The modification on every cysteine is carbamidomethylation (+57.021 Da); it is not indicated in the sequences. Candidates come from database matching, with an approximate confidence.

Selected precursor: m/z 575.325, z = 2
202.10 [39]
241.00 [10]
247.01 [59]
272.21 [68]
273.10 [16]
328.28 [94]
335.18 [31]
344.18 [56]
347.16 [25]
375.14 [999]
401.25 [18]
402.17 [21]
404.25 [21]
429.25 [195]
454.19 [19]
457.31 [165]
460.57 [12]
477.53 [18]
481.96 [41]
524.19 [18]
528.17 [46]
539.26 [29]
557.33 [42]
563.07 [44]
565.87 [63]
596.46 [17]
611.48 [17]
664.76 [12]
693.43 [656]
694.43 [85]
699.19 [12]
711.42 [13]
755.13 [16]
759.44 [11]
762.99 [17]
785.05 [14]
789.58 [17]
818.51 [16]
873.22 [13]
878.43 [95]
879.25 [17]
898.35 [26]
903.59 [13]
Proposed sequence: [Delta:H(2)C(2)]-YGPLPGPAVPR
How sure: fairly high, 90%
Monoisotopic mass: 1148.6342 Da; Bonds covered: 5 of 10; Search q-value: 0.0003; From protein: Protein transport protein Sec16A (SEC16A, O15027); Order not fixed by the main ion series: Y1-G2, P5-G6, P7-V9, P10-R11
Fragment annotation: 247.01 is b2, 272.21 is y2, 344.18 is b3, 347.16 is y7++, 429.25 is a4, 457.31 is b4, 539.26 is y5, 693.43 is y7, 694.43 is y7 isotope, 878.43 is b9, 879.25 is b9 isotope

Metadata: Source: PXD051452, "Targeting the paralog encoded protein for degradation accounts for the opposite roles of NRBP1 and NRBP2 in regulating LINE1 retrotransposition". Sampled organism(s): Homo sapiens. The peptides result from digestion with trypsin. Fragments were measured at unit resolution, so match them within 0.5 m/z.